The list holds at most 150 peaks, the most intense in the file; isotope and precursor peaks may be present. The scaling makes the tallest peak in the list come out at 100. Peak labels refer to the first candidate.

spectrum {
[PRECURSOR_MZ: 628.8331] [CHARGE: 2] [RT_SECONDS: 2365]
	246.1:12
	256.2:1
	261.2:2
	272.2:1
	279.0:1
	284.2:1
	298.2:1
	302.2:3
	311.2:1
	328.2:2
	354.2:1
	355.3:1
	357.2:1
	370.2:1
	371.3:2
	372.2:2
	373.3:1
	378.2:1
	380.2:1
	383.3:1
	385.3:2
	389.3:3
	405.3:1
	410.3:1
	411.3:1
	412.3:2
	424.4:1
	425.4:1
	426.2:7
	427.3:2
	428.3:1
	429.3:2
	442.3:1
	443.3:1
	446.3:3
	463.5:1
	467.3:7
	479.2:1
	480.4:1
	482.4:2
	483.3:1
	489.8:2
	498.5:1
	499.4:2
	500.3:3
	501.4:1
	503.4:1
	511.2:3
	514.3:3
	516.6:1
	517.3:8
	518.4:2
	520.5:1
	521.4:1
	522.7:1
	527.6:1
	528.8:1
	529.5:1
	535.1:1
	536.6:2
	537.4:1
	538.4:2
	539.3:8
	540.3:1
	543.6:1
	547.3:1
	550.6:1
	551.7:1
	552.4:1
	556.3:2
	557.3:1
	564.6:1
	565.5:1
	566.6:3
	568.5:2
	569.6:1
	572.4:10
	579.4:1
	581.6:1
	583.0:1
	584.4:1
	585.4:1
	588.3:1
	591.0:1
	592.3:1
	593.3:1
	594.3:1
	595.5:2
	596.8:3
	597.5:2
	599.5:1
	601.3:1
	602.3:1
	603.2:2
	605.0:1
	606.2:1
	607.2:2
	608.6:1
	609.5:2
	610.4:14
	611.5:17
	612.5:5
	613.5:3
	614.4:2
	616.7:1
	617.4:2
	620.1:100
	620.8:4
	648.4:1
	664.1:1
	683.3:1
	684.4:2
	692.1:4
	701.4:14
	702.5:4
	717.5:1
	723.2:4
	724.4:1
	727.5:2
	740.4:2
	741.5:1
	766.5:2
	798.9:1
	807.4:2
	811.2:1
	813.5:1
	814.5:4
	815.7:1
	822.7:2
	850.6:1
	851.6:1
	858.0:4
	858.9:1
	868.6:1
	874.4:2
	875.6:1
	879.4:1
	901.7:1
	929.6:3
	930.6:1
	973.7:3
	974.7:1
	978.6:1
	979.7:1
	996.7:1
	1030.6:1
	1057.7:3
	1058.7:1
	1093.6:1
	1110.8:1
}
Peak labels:
  371.3 y3-H2O
  372.2 y3-NH3
  373.3 y3-NH3+i
  389.3 y3
  426.2 b4-NH3
  427.3 b4-NH3+i
  500.3 y4-NH3
  501.4 y4-NH3+i
  517.3 y4
  518.4 y4+i
  539.3 b5-NH3
  540.3 b5-NH3+i
  556.3 b5
  557.3 b5+i
  610.4 b6-NH3
  620.1 parent-H2O²⁺
  701.4 y6
  702.5 y6+i
  814.5 y7
  815.7 y7+i
  929.6 y8
  930.6 y8+i
  1057.7 y9
  1058.7 y9+i
First choice: QAQDLALQQNK
Reliability: 0.99
PTMs: none
Elemental formula: C52H89N17O19
Theoretical neutral mass: 1255.6521 Da
Share of listed intensity explained: 47%
Cleavages seen: 6 of 10
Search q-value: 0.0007
Protein's organism: Staphylococcus aureus
Order not shown by the fragments: Q1-A2, A6-L7, Q9-K11

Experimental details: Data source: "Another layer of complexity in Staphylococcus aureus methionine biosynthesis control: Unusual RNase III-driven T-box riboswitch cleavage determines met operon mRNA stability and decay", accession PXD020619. The sample is from Staphylococcus aureus subsp. aureus str. Newman. Proteins were proteolysed with trypsin. Fragmentation was done with CID. Fragment tolerance: 0.5 m/z.